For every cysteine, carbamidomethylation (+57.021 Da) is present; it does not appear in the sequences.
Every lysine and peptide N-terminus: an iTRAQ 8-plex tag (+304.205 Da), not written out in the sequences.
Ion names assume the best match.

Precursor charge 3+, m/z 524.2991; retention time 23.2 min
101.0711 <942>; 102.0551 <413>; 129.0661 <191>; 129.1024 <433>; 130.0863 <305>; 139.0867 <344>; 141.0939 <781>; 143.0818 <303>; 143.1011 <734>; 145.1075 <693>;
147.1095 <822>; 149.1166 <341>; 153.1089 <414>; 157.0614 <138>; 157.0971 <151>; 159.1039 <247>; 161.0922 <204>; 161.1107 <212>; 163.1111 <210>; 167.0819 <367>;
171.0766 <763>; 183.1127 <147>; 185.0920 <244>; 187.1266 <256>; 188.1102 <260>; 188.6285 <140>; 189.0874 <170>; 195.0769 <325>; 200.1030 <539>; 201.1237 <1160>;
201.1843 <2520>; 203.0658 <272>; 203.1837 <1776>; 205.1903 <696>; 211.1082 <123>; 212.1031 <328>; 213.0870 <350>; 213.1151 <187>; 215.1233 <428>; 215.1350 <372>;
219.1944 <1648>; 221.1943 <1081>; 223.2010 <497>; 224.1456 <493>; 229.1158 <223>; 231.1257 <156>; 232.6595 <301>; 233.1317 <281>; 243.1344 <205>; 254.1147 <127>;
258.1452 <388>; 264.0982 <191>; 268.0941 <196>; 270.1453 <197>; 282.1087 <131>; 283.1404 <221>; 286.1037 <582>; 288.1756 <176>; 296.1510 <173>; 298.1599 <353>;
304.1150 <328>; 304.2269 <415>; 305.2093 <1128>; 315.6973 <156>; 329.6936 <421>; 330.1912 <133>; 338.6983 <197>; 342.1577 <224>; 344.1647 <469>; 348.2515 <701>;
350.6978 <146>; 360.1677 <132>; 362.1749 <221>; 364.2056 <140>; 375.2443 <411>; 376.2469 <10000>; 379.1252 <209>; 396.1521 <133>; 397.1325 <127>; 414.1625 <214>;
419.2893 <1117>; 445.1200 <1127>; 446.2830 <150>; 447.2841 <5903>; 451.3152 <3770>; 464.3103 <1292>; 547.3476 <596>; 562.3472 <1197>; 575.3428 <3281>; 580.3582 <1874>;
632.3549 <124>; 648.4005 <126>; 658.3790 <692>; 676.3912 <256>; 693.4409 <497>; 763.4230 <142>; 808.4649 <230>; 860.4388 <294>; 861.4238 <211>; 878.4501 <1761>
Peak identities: 451.32 is y1 +K, 580.36 is y2 +E, 693.44 is y3 +L, 808.46 is y4 +D, 376.25 is b1 +A, 447.28 is b2 +A, 575.34 is b3 +Q, 676.39 is b4 +T, 763.42 is b5 +S, 878.45 is b6 +D, 562.35 is y2-H2O, 658.38 is b4-H2O, 860.44 is b6-H2O, 861.42 is b6-NH3, 348.25 is a1, 419.29 is a2, 547.35 is a3, 648.40 is a4, 161.09 is internal-TS-CO, 171.08 is internal-TS-H2O, 189.09 is internal-TS, 200.10 is internal-AQ, 201.12 is internal-DL-CO, 203.07 is internal-SD, 215.14 is internal-LE-CO, 229.12 is internal-DL, 243.13 is internal-LE, 286.10 is internal-TSD-H2O, 304.12 is internal-TSD, 101.07 is imm Q, 102.06 is imm E, 305.21 is whole tag
Peptide matches:
  AAQTSDLEK | 99%
PTMs: only the fixed ones; Precursor error: -4.4 ppm; Share of listed intensity explained: 59%; Bond coverage: 8 of 8; From protein: Transaldolase (Taldo1, Q9EQS0); Order taken from the database: none

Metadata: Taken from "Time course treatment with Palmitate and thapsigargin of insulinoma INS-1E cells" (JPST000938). The sample derives from Rattus rattus. The sample: material: INS-1E insulinoma cells; strain: INS-1E. Enzymatic digestion was performed using trypsin. Spectra from LTQ Orbitrap Velos, fragmentation method HCD.